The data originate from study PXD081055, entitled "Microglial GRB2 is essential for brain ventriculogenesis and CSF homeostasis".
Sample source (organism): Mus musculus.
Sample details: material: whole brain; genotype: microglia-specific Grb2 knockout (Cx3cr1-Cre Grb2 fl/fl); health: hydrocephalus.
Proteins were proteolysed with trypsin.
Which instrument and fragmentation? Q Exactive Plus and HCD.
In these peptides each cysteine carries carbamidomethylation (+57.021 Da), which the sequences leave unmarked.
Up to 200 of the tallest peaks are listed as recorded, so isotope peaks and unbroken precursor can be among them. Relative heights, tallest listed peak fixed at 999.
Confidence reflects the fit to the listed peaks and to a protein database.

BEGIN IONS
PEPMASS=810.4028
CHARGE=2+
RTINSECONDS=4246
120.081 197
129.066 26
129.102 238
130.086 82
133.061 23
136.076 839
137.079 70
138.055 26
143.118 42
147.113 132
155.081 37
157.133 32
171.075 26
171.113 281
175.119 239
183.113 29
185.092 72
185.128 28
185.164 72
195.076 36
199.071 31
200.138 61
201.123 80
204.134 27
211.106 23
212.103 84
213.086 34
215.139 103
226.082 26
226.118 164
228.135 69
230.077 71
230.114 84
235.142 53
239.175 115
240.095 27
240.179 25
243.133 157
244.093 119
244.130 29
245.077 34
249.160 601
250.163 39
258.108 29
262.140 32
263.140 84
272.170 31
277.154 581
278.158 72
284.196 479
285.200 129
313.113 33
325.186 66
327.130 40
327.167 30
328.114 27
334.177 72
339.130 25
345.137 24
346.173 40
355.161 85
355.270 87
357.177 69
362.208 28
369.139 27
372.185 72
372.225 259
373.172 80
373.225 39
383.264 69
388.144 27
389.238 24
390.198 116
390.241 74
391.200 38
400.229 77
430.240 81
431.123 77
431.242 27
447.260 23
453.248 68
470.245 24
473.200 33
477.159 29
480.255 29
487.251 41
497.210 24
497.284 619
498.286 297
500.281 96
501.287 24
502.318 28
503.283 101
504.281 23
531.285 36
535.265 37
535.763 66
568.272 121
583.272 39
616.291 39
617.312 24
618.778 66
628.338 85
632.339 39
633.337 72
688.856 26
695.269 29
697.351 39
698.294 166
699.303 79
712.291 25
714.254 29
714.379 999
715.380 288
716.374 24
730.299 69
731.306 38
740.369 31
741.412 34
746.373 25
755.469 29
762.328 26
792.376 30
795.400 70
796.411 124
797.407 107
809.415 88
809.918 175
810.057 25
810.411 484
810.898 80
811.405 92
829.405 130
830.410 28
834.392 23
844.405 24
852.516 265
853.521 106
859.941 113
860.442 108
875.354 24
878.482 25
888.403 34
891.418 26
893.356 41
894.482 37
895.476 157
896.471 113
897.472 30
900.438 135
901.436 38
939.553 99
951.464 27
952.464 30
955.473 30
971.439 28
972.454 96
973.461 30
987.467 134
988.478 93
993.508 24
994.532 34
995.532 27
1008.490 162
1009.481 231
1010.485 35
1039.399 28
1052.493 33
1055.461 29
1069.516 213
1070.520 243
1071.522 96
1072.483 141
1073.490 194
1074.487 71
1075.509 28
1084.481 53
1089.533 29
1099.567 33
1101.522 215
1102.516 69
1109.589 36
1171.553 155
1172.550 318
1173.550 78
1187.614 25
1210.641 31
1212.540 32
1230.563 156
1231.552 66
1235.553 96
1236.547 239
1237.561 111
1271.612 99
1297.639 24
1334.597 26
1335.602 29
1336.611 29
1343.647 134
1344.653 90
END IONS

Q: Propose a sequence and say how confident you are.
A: YLLENSADPNIQDK
Assignment confidence: 99%

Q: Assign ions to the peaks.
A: 129.102 is y1-H2O; 130.086 is y1-NH3; 136.076 is imm. Y; 137.079 is imm. Y iso1; 147.113 is y1; 244.130 is y2-H2O; 249.160 is a2; 250.163 is a2 iso1; 262.140 is y2; 277.154 is b2; 278.158 is b2 iso1; 325.186 is int. PNI; 327.130 is int. DPN; 357.177 is int. LEN; 372.185 is y3-H2O; 372.225 is b3-H2O; 373.172 is y3-NH3; 373.225 is b3-H2O iso1; 388.144 is int. NSAD; 390.198 is y3; 390.241 is b3; 391.200 is y3 iso1; 453.248 is int. PNIQ; 503.283 is y4; 568.272 is int. PNIQD; 616.291 is b5-NH3; 633.337 is b5; 697.351 is y6-NH3; 714.379 is y6; 715.380 is y6 iso1; 829.405 is y7; 830.410 is y7 iso1; 888.403 is b8-H2O; 900.438 is y8; 901.436 is y8 iso1; 987.467 is y9; 988.478 is y9 iso1; 1084.481 is y10-NH3; 1101.522 is y10; 1102.516 is y10 iso1; 1212.540 is y11-H2O; 1230.563 is y11; 1343.647 is y12; 1344.653 is y12 iso1
Probable co-eluting peptide: TQDQQEYYVTTPGAEVEDPQK (3+, m/z 809.37): 230.114 is b2; 473.200 is b4; 487.251 is y4; 730.299 is b6; 844.405 is y7; 1069.516 is y10; 1271.612 is y12